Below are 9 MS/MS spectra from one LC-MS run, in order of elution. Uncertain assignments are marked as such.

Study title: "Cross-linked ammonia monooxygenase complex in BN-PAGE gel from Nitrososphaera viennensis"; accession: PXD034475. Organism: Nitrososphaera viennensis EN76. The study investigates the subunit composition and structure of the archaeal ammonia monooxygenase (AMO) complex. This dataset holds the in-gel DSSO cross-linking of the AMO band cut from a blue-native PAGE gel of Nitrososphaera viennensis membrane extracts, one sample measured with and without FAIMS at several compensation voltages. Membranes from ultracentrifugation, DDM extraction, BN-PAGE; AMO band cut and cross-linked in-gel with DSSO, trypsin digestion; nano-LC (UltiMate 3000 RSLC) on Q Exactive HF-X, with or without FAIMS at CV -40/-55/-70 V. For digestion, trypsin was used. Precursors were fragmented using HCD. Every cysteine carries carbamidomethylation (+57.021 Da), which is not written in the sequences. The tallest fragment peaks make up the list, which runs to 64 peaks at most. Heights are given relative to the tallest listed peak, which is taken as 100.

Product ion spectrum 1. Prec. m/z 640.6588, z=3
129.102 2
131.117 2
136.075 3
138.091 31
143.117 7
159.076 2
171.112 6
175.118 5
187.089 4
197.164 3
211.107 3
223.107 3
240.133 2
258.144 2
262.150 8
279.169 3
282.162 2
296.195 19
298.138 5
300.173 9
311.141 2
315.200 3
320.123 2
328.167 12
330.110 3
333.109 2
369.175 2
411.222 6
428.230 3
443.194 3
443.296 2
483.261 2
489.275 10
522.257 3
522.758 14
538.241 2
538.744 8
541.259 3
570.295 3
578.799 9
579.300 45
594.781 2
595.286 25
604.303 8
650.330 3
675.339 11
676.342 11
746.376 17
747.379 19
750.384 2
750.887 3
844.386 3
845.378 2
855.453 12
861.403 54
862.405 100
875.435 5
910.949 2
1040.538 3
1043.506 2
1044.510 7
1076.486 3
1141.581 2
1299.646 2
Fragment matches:
| m/z | ion |
|---|---|
| 315.200 | y3 |
| 443.296 | y4 |
| 855.453 | y8 |
| 428.230 | y8^2+ |
| 1040.538 | y10 |
| 1141.581 | y11 |
| 1299.646 | y13 |
| 650.330 | y13^2+ |
| 750.384 | y15^2+ |
| 875.435 | y17^2+ |
| 910.949 | y18^2+ |
| 171.112 | b2 |
| 258.144 | b3 |
| 129.102 | y1-H2O |
| 240.133 | b3-H2O |
| 143.117 | a2 |
| 136.075 | Y immonium |
| 750.887 | y15^2+ isotope |
Top candidate: VASYSLSATGQPAEDKPAK, 90%
Chemical formula: C83H134N22O30
Cleavages seen: 10 of 18
Source protein: Uncharacterized protein (NVIE_000620, A0A060HFU0)

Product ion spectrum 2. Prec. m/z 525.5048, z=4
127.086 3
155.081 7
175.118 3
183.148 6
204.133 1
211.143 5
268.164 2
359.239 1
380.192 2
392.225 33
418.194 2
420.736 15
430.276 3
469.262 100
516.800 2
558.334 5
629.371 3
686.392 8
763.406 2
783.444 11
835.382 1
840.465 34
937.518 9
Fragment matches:
| m/z | ion |
|---|---|
| 204.133 | y2 |
| 835.382 | b7 |
| 418.194 | b7^2+ |
Top candidate: HNIFHADPHPGNISVSGDGK, 60%

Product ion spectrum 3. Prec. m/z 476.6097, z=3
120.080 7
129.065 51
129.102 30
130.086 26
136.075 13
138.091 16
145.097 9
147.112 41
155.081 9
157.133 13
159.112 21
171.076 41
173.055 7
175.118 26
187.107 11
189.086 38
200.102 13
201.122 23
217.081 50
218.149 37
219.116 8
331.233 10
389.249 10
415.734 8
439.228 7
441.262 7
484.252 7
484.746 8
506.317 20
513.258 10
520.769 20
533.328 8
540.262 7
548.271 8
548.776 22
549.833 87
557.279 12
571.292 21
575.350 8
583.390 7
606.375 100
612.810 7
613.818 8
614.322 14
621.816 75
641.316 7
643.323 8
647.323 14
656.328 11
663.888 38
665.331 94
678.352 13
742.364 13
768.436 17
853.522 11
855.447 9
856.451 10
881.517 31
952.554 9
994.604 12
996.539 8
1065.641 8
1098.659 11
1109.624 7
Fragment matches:
| m/z | ion |
|---|---|
| 147.112 | y1 |
| 218.149 | y2 |
| 331.233 | y3 |
| 506.317 | y9^2+ |
| 1098.659 | y10 |
| 549.833 | y10^2+ |
| 606.375 | y11^2+ |
| 663.888 | y12^2+ |
| 217.081 | b2 |
| 129.102 | y1-H2O |
| 130.086 | y1-NH3 |
| 201.122 | y2-NH3 |
| 994.604 | y9-NH3 |
| 189.086 | a2 |
Top candidate: TDISTNRPIVLAK, 99%
Chemical formula: C62H110N18O20
Cleavages seen: 7 of 12
Source protein: Type 2 DNA topoisomerase 6 subunit B (top6B, A0A060HNR0)

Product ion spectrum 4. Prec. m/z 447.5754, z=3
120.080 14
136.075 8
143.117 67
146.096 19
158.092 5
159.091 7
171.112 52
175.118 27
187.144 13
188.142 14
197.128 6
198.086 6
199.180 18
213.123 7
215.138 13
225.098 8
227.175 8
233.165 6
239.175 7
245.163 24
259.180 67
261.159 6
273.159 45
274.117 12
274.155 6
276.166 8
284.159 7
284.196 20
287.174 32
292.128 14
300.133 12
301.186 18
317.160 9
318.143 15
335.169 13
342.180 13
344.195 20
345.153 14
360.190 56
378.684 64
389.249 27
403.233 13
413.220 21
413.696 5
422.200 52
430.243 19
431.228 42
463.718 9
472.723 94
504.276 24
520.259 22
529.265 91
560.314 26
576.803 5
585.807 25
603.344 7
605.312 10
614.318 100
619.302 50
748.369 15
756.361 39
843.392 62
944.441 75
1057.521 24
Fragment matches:
| m/z | ion |
|---|---|
| 175.118 | y1 |
| 276.166 | y2 |
| 389.249 | y3 |
| 504.276 | y4 |
| 619.302 | y5 |
| 756.361 | y6 |
| 378.684 | y6^2+ |
| 843.392 | y7 |
| 422.200 | y7^2+ |
| 944.441 | y8 |
| 472.723 | y8^2+ |
| 1057.521 | y9 |
| 529.265 | y9^2+ |
| 585.807 | y10^2+ |
| 614.318 | y11^2+ |
| 171.112 | b2 |
| 284.196 | b3 |
| 158.092 | y1-NH3 |
| 463.718 | y8-H2O^2+ |
| 520.259 | y9-H2O^2+ |
| 576.803 | y10-H2O^2+ |
| 605.312 | y11-H2O^2+ |
| 143.117 | a2 |
| 187.144 | LT-CO internal |
| 197.128 | LT-H2O internal |
| 199.180 | IL-CO internal |
| 215.138 | LT internal |
| 225.098 | SH internal |
| 227.175 | IL internal |
Top candidate: LGILTSHDDITR, 99%
Chemical formula: C57H97N17O20
Cleavages seen: 11 of 11
Source protein: Glycosyltransferase subfamily 4-like N-terminal domain-containing protein (NVIE_021710, A0A060HSK7)

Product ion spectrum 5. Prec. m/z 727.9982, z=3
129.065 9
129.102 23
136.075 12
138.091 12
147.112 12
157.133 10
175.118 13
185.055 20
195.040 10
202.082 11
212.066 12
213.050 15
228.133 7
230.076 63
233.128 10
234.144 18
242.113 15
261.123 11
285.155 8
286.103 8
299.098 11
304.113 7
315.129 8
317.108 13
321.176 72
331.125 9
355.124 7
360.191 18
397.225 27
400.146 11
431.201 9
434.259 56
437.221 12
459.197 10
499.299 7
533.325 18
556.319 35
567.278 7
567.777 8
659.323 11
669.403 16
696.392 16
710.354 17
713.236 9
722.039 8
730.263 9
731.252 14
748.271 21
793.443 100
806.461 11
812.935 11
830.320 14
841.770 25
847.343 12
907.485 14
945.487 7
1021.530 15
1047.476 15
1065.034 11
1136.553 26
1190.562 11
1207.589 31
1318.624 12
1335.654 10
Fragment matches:
| m/z | ion |
|---|---|
| 147.112 | y1 |
| 234.144 | y2 |
| 321.176 | y3 |
| 434.259 | y4 |
| 533.325 | y5 |
| 696.392 | y6 |
| 793.443 | y7 |
| 397.225 | y7^2+ |
| 907.485 | y8 |
| 1021.530 | y9 |
| 1136.553 | y10 |
| 1207.589 | y11 |
| 1335.654 | y12 |
| 230.076 | b2 |
| 317.108 | b3 |
| 748.271 | b8 |
| 847.343 | b9 |
| 129.102 | y1-H2O |
| 1190.562 | y11-NH3 |
| 1318.624 | y12-NH3 |
| 659.323 | y12-H2O^2+ |
| 212.066 | b2-H2O |
| 213.050 | b2-NH3 |
| 299.098 | b3-H2O |
| 400.146 | b4-H2O |
| 730.263 | b8-H2O |
| 731.252 | b8-NH3 |
| 830.320 | b9-NH3 |
| 202.082 | a2 |
| 129.065 | AG internal |
| 228.133 | VQ internal |
| 233.128 | PY-CO internal |
| 261.123 | PY internal |
| 285.155 | GVQ internal |
| 286.103 | STD-H2O internal |
| 304.113 | STD internal |
| 315.129 | QAD internal |
| 331.125 | DSAG internal |
| 360.191 | PYV internal |
| 136.075 | Y immonium |
Top candidate: DNSTDSAGVQADNNPYVISSK, 99%
Chemical formula: C89H140N26O38
Cleavages seen: 15 of 20
Source protein: Uncharacterized protein (NVIE_015150, A0A060HKG3)

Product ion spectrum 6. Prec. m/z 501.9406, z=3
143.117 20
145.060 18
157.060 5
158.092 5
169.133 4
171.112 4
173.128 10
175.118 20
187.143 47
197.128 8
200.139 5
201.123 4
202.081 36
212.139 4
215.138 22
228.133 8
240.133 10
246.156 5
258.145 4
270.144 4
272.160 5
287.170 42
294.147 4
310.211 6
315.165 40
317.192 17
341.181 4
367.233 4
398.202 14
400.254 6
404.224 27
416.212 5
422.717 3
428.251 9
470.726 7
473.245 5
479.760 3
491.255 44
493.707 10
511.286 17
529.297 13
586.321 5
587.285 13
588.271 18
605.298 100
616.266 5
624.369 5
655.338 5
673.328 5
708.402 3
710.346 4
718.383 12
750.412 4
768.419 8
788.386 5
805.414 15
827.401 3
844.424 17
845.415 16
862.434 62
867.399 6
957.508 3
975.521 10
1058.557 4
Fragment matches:
| m/z | ion |
|---|---|
| 175.118 | y1 |
| 246.156 | y2 |
| 317.192 | y3 |
| 404.224 | y4 |
| 491.255 | y5 |
| 605.298 | y6 |
| 718.383 | y7 |
| 805.414 | y8 |
| 862.434 | y9 |
| 975.521 | y10 |
| 145.060 | b2 |
| 202.081 | b3 |
| 315.165 | b4 |
| 428.251 | b5 |
| 529.297 | b6 |
| 158.092 | y1-NH3 |
| 473.245 | y5-H2O |
| 587.285 | y6-H2O |
| 588.271 | y6-NH3 |
| 294.147 | y6-H2O^2+ |
| 788.386 | y8-NH3 |
| 844.424 | y9-H2O |
| 845.415 | y9-NH3 |
| 422.717 | y9-H2O^2+ |
| 957.508 | y10-H2O |
| 1058.557 | y11-H2O |
| 586.321 | y12-H2O^2+ |
| 511.286 | b6-H2O |
| 624.369 | b7-H2O |
| 768.419 | b9-H2O |
| 287.170 | a4 |
| 400.254 | a5 |
| 143.117 | GI-CO internal |
| 171.112 | GI internal |
| 173.128 | SI-CO internal |
| 187.143 | IT-CO internal |
| 197.128 | IT-H2O internal |
| 200.139 | IN-CO internal |
| 201.123 | SI internal |
| 215.138 | IT internal |
| 228.133 | IN internal |
| 240.133 | IGS-H2O internal |
| 258.145 | IGS internal |
| 272.160 | TIG internal |
Top candidate: SGGIITIGSINSSAAR, 99%
Chemical formula: C62H110N20O23
Cleavages seen: 14 of 15
Source protein: Putative anaerobic ribonucleoside-triphosphate reductase (NVIE_020280, A0A060HM85)

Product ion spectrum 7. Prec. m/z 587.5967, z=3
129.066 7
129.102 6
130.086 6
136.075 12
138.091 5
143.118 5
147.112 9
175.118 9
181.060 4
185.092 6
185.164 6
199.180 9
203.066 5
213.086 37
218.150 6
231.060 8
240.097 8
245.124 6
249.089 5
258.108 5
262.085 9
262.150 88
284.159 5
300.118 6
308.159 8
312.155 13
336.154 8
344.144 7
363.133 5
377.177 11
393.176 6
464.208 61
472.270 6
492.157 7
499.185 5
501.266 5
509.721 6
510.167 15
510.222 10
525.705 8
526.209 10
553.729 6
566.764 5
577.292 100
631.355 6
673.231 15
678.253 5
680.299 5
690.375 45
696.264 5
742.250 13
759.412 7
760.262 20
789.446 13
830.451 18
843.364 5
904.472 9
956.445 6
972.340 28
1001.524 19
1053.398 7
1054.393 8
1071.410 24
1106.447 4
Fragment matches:
| m/z | ion |
|---|---|
| 175.118 | y1 |
| 262.150 | y2 |
| 377.177 | y3 |
| 464.208 | y4 |
| 577.292 | y5 |
| 690.375 | y6 |
| 789.446 | y7 |
| 904.472 | y8 |
| 1001.524 | y9 |
| 501.266 | y9^2+ |
| 262.085 | b2 |
| 363.133 | b3 |
| 510.167 | b4 |
| 673.231 | b5 |
| 760.262 | b6 |
| 972.340 | b8 |
| 1071.410 | b9 |
| 245.124 | y2-NH3 |
| 492.157 | b4-H2O |
| 696.264 | b6-CH4SO |
| 742.250 | b6-H2O |
| 1053.398 | b9-H2O |
| 1054.393 | b9-NH3 |
| 185.092 | SP internal |
| 203.066 | SD internal |
| 213.086 | PD internal |
| 249.089 | M(ox)T internal |
| 300.118 | SPD internal |
| 312.155 | PDV internal |
| 499.185 | TM(ox)YS internal |
| 136.075 | Y immonium |
Top candidate: NM(ox)TM(ox)YSPDVILSDSR, 99%
Chemical formula: C72H117N19O28S2
Cleavages seen: 13 of 14
Source protein: Putative glycosyltransferase (NVIE_004520, A0A060HM41)

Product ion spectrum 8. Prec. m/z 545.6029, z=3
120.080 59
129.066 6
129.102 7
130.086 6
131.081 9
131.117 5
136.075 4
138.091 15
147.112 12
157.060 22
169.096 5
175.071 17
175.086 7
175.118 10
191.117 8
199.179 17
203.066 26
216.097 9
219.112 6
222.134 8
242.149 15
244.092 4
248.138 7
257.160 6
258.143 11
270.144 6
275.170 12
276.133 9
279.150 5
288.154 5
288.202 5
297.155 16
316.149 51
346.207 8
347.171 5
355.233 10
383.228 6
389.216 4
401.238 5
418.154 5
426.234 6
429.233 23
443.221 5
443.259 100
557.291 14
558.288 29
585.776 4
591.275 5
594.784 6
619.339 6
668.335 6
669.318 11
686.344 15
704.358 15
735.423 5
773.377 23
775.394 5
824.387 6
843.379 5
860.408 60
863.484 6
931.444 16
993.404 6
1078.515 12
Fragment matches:
| m/z | ion |
|---|---|
| 147.112 | y1 |
| 275.170 | y2 |
| 138.091 | y2^2+ |
| 346.207 | y3 |
| 443.259 | y4 |
| 222.134 | y4^2+ |
| 558.288 | y5 |
| 686.344 | y6 |
| 773.377 | y7 |
| 860.408 | y8 |
| 931.444 | y9 |
| 1078.515 | y10 |
| 203.066 | b2 |
| 316.149 | b3 |
| 429.233 | b4 |
| 557.291 | b5 |
| 704.358 | b6 |
| 775.394 | b7 |
| 129.102 | y1-H2O |
| 130.086 | y1-NH3 |
| 257.160 | y2-H2O |
| 258.143 | y2-NH3 |
| 426.234 | y4-NH3 |
| 668.335 | y6-H2O |
| 669.318 | y6-NH3 |
| 843.379 | y8-NH3 |
| 594.784 | y11-H2O^2+ |
| 175.071 | a2 |
| 288.154 | a3 |
| 401.238 | a4 |
| 169.096 | PA internal |
| 191.117 | FA-CO internal |
| 216.097 | SQ internal |
| 219.112 | FA internal |
| 242.149 | IQ internal |
| 244.092 | QD internal |
| 248.138 | QF-CO internal |
| 276.133 | QF internal |
| 297.155 | PAQ internal |
| 347.171 | QFA internal |
| 355.233 | LIQ internal |
| 389.216 | IQF internal |
| 418.154 | SSQD internal |
| 120.080 | F immonium |
Top candidate: SDLIQFASSQDPAQK, 99%
Chemical formula: C70H111N19O26
Cleavages seen: 13 of 14
Source protein: Uncharacterized protein (NVIE_017570, A0A060HLC3)

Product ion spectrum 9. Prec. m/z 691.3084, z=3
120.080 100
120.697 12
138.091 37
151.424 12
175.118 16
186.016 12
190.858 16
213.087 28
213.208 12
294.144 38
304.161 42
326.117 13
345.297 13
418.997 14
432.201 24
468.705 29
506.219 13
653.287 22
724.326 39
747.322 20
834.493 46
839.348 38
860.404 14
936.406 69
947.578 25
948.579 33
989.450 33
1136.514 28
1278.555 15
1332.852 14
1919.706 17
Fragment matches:
| m/z | ion |
|---|---|
| 175.118 | y1 |
| 304.161 | y2 |
| 506.219 | y4 |
| 653.287 | y5 |
| 724.326 | y6 |
| 839.348 | y7 |
| 936.406 | y8 |
| 468.705 | y8^2+ |
| 432.201 | b3 |
| 747.322 | b5 |
| 860.404 | b6 |
| 989.450 | b7 |
| 1136.514 | b8 |
| 213.087 | PD internal |
| 120.080 | F immonium |
Top candidate: FFHWELEFPDAFSDER, 99%
Chemical formula: C99H126N22O28
Cleavages seen: 11 of 15
Source protein: site-specific DNA-methyltransferase (adenine-specific) (NVIE_009150, A0A060HIJ7)